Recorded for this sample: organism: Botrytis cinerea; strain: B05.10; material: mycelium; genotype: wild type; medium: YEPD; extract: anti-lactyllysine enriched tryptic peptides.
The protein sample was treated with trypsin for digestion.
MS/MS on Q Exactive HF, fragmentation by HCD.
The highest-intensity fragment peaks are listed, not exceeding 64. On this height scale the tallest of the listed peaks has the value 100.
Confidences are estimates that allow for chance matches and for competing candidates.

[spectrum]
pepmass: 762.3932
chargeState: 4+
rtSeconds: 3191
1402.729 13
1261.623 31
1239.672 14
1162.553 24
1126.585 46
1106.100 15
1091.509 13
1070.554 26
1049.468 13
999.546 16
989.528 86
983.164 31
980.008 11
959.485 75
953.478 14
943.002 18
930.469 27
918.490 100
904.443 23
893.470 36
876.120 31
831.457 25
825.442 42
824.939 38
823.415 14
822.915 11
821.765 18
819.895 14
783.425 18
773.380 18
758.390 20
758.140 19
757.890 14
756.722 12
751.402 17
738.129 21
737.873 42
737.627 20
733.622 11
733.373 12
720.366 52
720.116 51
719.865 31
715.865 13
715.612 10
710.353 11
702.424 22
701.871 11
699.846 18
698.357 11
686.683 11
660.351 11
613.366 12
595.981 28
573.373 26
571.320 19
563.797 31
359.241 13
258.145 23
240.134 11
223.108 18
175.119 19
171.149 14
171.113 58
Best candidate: VASYYDHNVLVHFVYLHASEETLLAR [99%]
Mods: none; Molecular formula: C141H208N36O40; Calculated monoisotopic mass: 3045.5349 Da; Cleavages seen: 21 of 25; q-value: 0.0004
Annotated peaks:
y8: 918.490
y9: 989.528
y24 3+: 959.485
b2: 171.113
y24 4+ 2nd isotope: 720.366
y24 4+ isotope: 720.116
y10: 1126.585
y14 2+ isotope: 825.442
y25 4+ isotope: 737.873
y14 2+: 824.939
y15 2+: 893.470
y25 3+: 983.164
y22 3+: 876.120
y10 2+: 563.797
y24 4+: 719.865
b11: 1261.623
y15 3+: 595.981
y23 3+: 930.469
y5: 573.373
y7: 831.457
b10: 1162.553
b15 2+: 904.443
b3: 258.145
y25 4+ 2nd isotope: 738.129
y25 4+: 737.627
precursor-NH3 4+ isotope: 758.390
y1: 175.119
precursor-NH3 4+: 758.140
y20 3+: 783.425
b12 2+: 699.846
y16 2+: 943.002
b13 2+: 773.380
y21 3+: 821.765
y13 2+: 751.402
y17 2+: 999.546
y19 2+: 1106.100
b14 2+ isotope: 823.415
y11: 1239.672
precursor-H2O 4+: 757.890
b9: 1049.468
y12: 1402.729
y3: 359.241
y12 2+: 701.871
b14 2+: 822.915
b17 3+: 686.683
b18 3+: 710.353
b3-H2O: 240.134